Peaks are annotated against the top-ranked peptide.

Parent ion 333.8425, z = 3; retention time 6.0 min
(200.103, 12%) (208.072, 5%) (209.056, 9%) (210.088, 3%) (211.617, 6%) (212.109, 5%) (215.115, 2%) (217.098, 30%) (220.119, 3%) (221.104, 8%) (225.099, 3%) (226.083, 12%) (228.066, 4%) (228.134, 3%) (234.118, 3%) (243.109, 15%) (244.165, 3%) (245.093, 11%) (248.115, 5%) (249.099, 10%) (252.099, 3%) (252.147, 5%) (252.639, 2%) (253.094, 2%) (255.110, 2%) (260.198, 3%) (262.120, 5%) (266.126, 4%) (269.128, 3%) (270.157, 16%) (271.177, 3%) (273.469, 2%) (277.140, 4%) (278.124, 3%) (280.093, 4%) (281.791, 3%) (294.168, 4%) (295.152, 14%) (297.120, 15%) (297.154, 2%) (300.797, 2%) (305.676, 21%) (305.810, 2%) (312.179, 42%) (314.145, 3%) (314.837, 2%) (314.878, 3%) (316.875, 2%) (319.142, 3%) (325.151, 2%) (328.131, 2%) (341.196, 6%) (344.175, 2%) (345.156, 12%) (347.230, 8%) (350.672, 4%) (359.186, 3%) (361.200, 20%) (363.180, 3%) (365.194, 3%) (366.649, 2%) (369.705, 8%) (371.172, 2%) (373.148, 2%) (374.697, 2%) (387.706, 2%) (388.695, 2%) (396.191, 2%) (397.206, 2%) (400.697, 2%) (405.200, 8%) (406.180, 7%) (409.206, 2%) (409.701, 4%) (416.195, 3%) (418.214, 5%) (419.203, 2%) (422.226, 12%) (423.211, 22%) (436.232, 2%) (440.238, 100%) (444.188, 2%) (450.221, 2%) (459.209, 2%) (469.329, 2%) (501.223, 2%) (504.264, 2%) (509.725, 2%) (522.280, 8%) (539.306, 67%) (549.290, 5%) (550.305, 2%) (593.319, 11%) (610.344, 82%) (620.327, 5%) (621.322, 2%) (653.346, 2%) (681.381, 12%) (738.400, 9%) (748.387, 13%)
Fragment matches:
mz,ion
312.179,y2
440.238,y3
539.306,y4
270.157,y4²⁺
610.344,y5
305.676,y5²⁺
681.381,y6
341.196,y6²⁺
738.400,y7
369.705,y7²⁺
262.120,b2
319.142,b3
294.168,y2-H2O
295.152,y2-NH3
422.226,y3-H2O
423.211,y3-NH3
212.109,y3-NH3²⁺
522.280,y4-NH3
593.319,y5-NH3
418.214,y8-NH3²⁺
245.093,b2-NH3
373.148,b4-NH3
444.188,b5-NH3
200.103,GAA internal
228.134,VQ internal
243.109,NGA internal
266.126,QH internal
314.145,NGAA internal
365.194,VQH internal
436.232,AVQH internal
Peptide call: FNGAAVQHR (confident, 99%)
Mods: none; Explained intensity: 62%; Bond coverage: 6 of 8; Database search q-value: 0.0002; Measured neutral mass: 998.506 Da; Stretches of unproven order: F1-N2, H8-R9

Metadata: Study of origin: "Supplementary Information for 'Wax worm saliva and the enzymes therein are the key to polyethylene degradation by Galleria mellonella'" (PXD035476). Material from Galleria mellonella was analysed. Sample details: material: saliva; time: larva; medium: beeswax. The protease here was trypsin. Which instrument? Q Exactive HF.